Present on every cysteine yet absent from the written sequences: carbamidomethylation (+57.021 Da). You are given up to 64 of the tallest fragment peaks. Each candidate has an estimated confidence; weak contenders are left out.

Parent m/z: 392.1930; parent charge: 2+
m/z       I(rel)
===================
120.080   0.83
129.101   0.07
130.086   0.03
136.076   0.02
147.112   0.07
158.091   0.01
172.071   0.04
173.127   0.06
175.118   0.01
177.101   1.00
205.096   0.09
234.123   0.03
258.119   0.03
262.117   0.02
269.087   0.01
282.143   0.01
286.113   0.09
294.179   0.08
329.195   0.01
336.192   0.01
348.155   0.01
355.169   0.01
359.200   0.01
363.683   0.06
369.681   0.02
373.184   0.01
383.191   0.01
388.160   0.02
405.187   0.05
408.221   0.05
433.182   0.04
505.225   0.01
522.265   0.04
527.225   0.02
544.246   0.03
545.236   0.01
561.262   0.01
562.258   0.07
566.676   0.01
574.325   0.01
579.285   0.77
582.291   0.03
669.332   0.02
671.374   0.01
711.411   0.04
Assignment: GFGNNFK
P(correct): 99%
Alternative assignments: none close
Mods: none
Share of listed intensity explained: 87%
Cleavages seen: 6 of 6
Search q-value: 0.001
Stretches of unproven order: none
Explained peaks:
| m/z | ion |
|---|---|
| 120.080 | immonium F |
| 129.101 | y1-H2O |
| 130.086 | y1-NH3 |
| 147.112 | y1 |
| 172.071 | internal GN |
| 177.101 | a2 |
| 205.096 | b2 |
| 234.123 | a3 |
| 262.117 | b3 |
| 286.113 | internal GNN |
| 294.179 | y2 |
| 355.169 | y6-NH3++ |
| 363.683 | y6++ |
| 408.221 | y3 |
| 433.182 | internal FGNN |
| 522.265 | y4 |
| 562.258 | y5-NH3 |
| 579.285 | y5 |

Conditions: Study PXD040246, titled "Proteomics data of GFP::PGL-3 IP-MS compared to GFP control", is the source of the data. Organism(s): Caenorhabditis elegans. Conditions of this sample: material: embryos; treatment: heat stress (26 °C); extract: GFP-Trap immunoprecipitation. Proteins were subjected to digestion with trypsin. Peptides were fragmented with HCD and the spectra were recorded on Orbitrap Exploris 480.